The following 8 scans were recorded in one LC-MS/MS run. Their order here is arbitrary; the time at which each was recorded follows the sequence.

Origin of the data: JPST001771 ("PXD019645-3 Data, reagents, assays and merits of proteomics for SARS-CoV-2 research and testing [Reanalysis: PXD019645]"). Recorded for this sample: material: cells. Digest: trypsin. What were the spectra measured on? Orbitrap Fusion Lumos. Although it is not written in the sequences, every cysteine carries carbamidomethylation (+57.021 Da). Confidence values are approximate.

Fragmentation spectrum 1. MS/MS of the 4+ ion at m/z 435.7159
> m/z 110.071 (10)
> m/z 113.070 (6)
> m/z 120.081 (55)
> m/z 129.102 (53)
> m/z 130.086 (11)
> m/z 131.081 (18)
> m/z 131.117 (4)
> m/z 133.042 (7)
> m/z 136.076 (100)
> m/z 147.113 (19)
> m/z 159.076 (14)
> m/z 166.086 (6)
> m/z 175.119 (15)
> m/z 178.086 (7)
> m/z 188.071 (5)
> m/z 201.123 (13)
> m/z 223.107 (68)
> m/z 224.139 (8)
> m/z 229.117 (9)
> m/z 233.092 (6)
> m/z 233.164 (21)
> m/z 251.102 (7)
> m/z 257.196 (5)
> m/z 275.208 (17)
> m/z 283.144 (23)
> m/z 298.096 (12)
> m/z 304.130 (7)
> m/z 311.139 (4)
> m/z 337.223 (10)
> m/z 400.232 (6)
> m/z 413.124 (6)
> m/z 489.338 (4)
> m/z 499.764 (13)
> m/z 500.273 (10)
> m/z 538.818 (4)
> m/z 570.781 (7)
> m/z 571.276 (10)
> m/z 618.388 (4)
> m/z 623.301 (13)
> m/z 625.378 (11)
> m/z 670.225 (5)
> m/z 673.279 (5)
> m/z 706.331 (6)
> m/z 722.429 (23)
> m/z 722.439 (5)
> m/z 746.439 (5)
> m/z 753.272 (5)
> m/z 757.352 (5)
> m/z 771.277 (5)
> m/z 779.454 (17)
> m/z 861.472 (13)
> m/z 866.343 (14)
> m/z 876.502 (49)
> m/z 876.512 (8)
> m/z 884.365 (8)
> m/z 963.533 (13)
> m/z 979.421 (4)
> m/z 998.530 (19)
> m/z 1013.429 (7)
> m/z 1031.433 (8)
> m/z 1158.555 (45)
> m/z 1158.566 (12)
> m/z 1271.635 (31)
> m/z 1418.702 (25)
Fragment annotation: 147.113 -> y1, 275.208 -> y2, 489.338 -> y4, 618.388 -> y5, 746.439 -> y6, 861.472 -> y7, 998.530 -> y8, 499.764 -> y8++, 1158.555 -> y9, 1271.635 -> y10, 1418.702 -> y11, 159.076 -> b2, 129.102 -> y1-H2O, 130.086 -> y1-NH3, 257.196 -> y2-H2O, 570.781 -> y9-H2O++, 571.276 -> y9-NH3++, 304.130 -> b3-H2O, 131.081 -> a2, 223.107 -> int. SY-CO, 233.092 -> int. SY-H2O, 251.102 -> int. SY, 283.144 -> int. YF-CO, 298.096 -> int. CH, 311.139 -> int. YF, 413.124 -> int. CHD, 110.071 -> Imm-H, 120.081 -> Imm-F, 133.042 -> Imm-C(cam), 136.076 -> Imm-Y
Likeliest peptide: ASYFICHDQETIKK
How sure: 99%
Also possible: none close
Likely co-fragmented peptide: VELSPGPPKPAGR (3+, m/z 435.58): 175.119 -> y1, 229.117 -> b2, 400.232 -> y4, 625.378 -> y6, 722.429 -> y7, 779.454 -> y8, 876.502 -> y9, 963.533 -> y10
Recorded at 5.5 min

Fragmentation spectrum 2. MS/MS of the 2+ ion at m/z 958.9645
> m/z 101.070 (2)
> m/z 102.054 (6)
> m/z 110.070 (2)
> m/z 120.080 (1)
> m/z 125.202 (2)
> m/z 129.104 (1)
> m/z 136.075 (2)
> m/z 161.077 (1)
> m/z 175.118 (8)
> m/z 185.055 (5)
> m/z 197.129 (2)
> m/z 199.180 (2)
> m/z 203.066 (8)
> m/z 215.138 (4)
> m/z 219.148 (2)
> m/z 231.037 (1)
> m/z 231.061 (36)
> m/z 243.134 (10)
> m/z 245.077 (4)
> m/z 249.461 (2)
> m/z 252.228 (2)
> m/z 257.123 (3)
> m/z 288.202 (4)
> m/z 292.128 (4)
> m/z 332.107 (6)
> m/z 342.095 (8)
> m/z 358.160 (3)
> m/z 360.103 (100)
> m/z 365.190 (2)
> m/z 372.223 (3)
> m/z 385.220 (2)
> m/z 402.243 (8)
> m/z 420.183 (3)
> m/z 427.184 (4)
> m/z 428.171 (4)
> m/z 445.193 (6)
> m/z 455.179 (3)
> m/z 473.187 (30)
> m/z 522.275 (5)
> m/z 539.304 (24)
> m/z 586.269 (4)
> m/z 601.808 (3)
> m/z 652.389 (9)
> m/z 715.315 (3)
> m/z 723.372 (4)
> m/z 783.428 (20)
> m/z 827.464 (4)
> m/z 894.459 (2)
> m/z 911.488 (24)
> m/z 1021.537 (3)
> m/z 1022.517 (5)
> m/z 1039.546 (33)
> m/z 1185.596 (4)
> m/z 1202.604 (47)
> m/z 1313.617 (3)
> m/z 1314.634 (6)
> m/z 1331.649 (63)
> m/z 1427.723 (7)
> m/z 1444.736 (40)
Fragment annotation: 175.118 -> y1, 288.202 -> y2, 402.243 -> y3, 539.304 -> y4, 652.389 -> y5, 783.428 -> y6, 911.488 -> y7, 1039.546 -> y8, 1202.604 -> y9, 601.808 -> y9++, 1331.649 -> y10, 1444.736 -> y11, 231.061 -> b2, 360.103 -> b3, 473.187 -> b4, 586.269 -> b5, 715.315 -> b6, 385.220 -> y3-NH3, 522.275 -> y4-NH3, 894.459 -> y7-NH3, 1022.517 -> y8-NH3, 1314.634 -> y10-NH3, 342.095 -> b3-H2O, 455.179 -> b4-H2O, 203.066 -> a2, 332.107 -> a3, 445.193 -> a4, 215.138 -> int. EI-CO, 243.134 -> int. EI, 245.077 -> int. DE, 257.123 -> int. QQ, 292.128 -> int. YQ, 358.160 -> int. DEI, 365.190 -> int. LHN, 101.070 -> Imm-Q, 102.054 -> Imm-E, 110.070 -> Imm-H, 136.075 -> Imm-Y
Likeliest peptide: DDEIIEYQQMLHNLR
How sure: 99%
Also possible: none close
Recorded at 13.3 min

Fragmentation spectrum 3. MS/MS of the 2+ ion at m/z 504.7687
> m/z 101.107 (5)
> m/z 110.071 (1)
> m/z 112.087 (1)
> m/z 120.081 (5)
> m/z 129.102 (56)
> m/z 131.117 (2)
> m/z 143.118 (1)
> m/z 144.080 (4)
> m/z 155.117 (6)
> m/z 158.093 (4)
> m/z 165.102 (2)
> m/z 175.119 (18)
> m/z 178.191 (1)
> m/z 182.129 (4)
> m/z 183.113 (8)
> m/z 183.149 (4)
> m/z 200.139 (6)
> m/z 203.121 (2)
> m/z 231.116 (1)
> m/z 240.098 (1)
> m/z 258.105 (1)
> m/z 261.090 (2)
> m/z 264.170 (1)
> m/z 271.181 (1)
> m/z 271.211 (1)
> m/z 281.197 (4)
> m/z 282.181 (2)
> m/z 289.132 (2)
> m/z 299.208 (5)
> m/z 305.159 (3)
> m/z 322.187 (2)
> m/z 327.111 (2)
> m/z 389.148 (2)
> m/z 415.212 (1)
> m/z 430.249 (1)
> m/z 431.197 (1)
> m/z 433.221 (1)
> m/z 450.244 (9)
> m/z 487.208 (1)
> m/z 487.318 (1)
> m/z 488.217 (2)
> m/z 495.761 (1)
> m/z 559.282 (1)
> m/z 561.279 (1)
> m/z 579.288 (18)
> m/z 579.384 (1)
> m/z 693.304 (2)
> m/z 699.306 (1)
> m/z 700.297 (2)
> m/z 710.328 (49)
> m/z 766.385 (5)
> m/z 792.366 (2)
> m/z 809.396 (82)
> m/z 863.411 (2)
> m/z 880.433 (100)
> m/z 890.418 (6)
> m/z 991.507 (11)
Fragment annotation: 175.119 -> y1, 322.187 -> y2, 450.244 -> y3, 579.288 -> y4, 710.328 -> y5, 809.396 -> y6, 880.433 -> y7, 200.139 -> b2, 299.208 -> b3, 430.249 -> b4, 158.093 -> y1-NH3, 305.159 -> y2-NH3, 433.221 -> y3-NH3, 561.279 -> y4-H2O, 693.304 -> y5-NH3, 792.366 -> y6-NH3, 863.411 -> y7-NH3, 182.129 -> b2-H2O, 183.113 -> b2-NH3, 281.197 -> b3-H2O, 282.181 -> b3-NH3, 101.107 -> a1, 271.211 -> a3, 495.761 -> precursor-H2O++, 203.121 -> int. VM-CO, 231.116 -> int. VM, 261.090 -> int. ME, 389.148 -> int. MEQ, 431.197 -> int. AVME, 488.217 -> int. VMEQ, 112.087 -> Imm-R-NH3, 120.081 -> Imm-F
Likeliest peptide: KAVMEQFR
How sure: 99%
Also possible: none close
Recorded at 4.5 min

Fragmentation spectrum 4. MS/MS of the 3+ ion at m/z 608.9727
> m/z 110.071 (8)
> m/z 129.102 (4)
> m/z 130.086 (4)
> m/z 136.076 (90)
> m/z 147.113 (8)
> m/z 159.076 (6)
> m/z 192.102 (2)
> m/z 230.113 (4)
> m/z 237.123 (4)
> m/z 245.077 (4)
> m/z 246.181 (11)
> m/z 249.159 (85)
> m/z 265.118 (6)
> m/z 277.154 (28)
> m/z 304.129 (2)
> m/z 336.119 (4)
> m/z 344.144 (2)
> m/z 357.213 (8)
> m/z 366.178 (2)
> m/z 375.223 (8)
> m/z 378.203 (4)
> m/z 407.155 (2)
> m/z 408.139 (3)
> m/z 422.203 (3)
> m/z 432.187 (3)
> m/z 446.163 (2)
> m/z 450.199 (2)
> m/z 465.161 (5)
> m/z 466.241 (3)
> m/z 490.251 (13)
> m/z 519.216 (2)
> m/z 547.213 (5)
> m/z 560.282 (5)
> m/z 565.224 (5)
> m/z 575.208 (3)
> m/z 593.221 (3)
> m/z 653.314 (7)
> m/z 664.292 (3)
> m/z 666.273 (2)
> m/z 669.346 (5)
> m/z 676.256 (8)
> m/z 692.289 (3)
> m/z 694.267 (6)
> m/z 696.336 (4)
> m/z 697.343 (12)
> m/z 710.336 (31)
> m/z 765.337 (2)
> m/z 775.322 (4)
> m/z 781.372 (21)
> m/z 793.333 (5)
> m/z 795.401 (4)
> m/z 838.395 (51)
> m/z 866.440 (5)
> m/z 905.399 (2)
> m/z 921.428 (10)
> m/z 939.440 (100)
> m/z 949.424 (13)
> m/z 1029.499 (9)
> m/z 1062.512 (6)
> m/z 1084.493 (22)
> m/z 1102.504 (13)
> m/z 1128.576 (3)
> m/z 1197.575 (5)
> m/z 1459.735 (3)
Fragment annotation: 466.241 -> y4, 696.336 -> y6, 795.401 -> y7, 866.440 -> y8, 1029.499 -> y9, 1128.576 -> y10, 1459.735 -> y13, 366.178 -> b3, 560.282 -> b5, 697.343 -> b6, 669.346 -> a6, 110.071 -> Imm-H, 136.076 -> Imm-Y
Likeliest peptide: HEVPPHVYAVTEGAYR
How sure: 99%
Also possible: none close
Recorded at 7.0 min

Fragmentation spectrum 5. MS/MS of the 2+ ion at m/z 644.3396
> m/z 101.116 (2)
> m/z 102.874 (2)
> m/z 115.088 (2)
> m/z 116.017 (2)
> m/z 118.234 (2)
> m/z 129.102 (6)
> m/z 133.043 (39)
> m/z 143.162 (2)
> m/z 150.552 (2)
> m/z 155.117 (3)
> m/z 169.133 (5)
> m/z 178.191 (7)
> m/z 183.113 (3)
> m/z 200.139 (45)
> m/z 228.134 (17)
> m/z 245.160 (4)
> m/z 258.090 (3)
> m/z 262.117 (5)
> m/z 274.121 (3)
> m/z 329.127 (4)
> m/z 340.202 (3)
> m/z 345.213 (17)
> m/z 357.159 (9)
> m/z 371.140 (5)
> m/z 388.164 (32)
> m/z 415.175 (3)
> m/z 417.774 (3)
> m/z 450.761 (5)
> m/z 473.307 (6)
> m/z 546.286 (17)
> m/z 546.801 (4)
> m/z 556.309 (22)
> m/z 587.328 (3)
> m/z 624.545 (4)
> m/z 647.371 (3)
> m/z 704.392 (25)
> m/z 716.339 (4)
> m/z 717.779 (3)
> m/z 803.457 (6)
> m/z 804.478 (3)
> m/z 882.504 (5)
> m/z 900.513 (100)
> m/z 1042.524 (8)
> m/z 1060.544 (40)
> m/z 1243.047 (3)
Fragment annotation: 345.213 -> y3, 473.307 -> y4, 647.371 -> y6, 704.392 -> y7, 803.457 -> y8, 900.513 -> y9, 450.761 -> y9++, 1060.544 -> y10, 228.134 -> b2, 388.164 -> b3, 129.102 -> y1-H2O, 882.504 -> y9-H2O, 1042.524 -> y10-H2O, 371.140 -> b3-NH3, 200.139 -> a2, 258.090 -> int. CP, 274.121 -> int. LC, 357.159 -> int. CPV, 556.309 -> int. PVGSSK, 133.043 -> Imm-C(cam)
Likeliest peptide: NLCPVGSSKPTK
How sure: 99%
Also possible: none close
Recorded at 3.4 min

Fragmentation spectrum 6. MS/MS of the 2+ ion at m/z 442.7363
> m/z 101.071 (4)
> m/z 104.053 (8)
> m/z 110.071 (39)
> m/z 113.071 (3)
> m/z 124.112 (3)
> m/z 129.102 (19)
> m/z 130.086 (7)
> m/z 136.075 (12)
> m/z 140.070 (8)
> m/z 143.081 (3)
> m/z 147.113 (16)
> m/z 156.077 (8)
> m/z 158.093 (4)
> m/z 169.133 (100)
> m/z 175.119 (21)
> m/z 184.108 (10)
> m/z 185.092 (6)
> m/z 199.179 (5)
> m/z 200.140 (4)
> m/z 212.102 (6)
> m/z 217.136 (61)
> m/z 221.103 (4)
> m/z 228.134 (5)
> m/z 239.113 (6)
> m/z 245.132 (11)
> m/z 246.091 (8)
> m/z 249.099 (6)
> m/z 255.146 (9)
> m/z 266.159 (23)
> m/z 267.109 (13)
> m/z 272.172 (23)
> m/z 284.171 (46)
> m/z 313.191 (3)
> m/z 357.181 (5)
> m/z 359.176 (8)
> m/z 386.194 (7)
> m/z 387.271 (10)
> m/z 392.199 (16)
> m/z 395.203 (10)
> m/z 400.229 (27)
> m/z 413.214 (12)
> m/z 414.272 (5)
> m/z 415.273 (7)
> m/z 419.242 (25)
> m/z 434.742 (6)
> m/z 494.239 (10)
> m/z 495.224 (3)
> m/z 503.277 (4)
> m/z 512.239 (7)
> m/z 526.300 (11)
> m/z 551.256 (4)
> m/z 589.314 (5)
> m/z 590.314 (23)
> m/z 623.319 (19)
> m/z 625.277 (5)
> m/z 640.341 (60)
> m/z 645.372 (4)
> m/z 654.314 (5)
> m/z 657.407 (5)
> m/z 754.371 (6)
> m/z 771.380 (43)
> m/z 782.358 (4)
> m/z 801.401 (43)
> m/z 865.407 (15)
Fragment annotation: 147.113 -> y1, 284.171 -> y2, 413.214 -> y3, 526.300 -> y4, 640.341 -> y5, 771.380 -> y6, 386.194 -> y6++, 245.132 -> b2, 359.176 -> b3, 129.102 -> y1-H2O, 130.086 -> y1-NH3, 266.159 -> y2-H2O, 395.203 -> y3-H2O, 623.319 -> y5-NH3, 217.136 -> a2, 494.239 -> int. NLEH, 104.053 -> Imm-M, 110.071 -> Imm-H
Likeliest peptide: LMNLEHK
How sure: 99%
Also possible: none close
Recorded at 4.1 min

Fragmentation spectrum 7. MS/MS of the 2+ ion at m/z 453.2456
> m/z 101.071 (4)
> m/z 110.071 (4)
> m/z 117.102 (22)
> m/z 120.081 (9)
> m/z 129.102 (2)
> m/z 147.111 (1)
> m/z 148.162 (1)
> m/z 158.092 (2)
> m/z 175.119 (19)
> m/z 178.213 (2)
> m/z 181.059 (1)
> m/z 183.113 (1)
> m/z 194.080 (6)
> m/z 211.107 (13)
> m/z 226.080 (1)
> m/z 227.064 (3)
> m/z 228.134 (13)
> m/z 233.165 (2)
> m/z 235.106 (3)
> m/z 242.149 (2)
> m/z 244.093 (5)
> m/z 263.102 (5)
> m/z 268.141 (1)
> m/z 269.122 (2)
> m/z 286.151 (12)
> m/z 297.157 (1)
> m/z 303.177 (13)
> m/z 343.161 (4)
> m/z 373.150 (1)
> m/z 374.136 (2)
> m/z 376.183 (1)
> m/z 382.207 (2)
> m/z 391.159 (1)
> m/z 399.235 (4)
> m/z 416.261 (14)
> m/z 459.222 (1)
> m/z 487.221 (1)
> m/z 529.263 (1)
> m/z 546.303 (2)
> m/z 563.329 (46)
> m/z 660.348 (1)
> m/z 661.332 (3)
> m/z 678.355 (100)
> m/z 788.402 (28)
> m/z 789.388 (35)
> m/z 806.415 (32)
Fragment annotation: 175.119 -> y1, 303.177 -> y2, 416.261 -> y3, 563.329 -> y4, 678.355 -> y5, 806.415 -> y6, 228.134 -> b2, 343.161 -> b3, 158.092 -> y1-NH3, 286.151 -> y2-NH3, 399.235 -> y3-NH3, 546.303 -> y4-NH3, 660.348 -> y5-H2O, 661.332 -> y5-NH3, 788.402 -> y6-H2O, 789.388 -> y6-NH3, 211.107 -> b2-NH3, 235.106 -> int. DF-CO, 242.149 -> int. LQ, 244.093 -> int. QD, 263.102 -> int. DF, 376.183 -> int. DFL, 391.159 -> int. QDF, 101.071 -> Imm-Q, 120.081 -> Imm-F
Likeliest peptide: VQDFLQR
How sure: 99%
Also possible: none close
Recorded at 7.2 min

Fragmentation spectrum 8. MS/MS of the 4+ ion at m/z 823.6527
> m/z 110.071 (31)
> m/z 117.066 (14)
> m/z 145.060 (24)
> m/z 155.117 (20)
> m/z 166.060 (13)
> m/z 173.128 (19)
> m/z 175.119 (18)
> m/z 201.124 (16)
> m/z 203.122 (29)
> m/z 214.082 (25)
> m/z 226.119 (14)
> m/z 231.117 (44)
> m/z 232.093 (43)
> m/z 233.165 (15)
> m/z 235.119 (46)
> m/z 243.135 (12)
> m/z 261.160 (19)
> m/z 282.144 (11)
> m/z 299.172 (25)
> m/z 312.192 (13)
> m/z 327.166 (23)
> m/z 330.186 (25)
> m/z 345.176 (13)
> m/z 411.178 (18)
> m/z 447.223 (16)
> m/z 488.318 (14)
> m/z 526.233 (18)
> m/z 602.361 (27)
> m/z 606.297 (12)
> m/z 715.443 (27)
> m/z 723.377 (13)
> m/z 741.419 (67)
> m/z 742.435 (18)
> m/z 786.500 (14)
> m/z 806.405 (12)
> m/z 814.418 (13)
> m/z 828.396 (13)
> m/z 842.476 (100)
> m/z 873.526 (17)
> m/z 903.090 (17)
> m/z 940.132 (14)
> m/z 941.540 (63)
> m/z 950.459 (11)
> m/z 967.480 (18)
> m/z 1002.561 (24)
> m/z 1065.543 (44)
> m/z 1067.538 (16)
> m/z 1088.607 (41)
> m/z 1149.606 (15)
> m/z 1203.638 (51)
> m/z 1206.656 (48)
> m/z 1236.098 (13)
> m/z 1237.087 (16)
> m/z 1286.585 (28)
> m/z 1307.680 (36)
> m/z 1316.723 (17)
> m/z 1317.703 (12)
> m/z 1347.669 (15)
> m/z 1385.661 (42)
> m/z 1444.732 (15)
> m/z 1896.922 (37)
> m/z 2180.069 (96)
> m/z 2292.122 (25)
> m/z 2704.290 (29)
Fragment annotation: 175.119 -> y1, 488.318 -> y4, 602.361 -> y5, 715.443 -> y6, 873.526 -> y8, 1002.561 -> y9, 1149.606 -> y10, 1206.656 -> y11, 1307.680 -> y12, 1444.732 -> y13, 1896.922 -> y17, 2180.069 -> y19, 1236.098 -> y21++, 145.060 -> b2, 232.093 -> b3, 345.176 -> b4, 214.082 -> b3-H2O, 327.166 -> b4-H2O, 117.066 -> a2, 299.172 -> int. ALN, 110.071 -> Imm-H
Likeliest peptide: SGSLIEPHYQPWSYMAHTGFESALNLLSR
How sure: 99%
Also possible: none close
Recorded at 15.7 min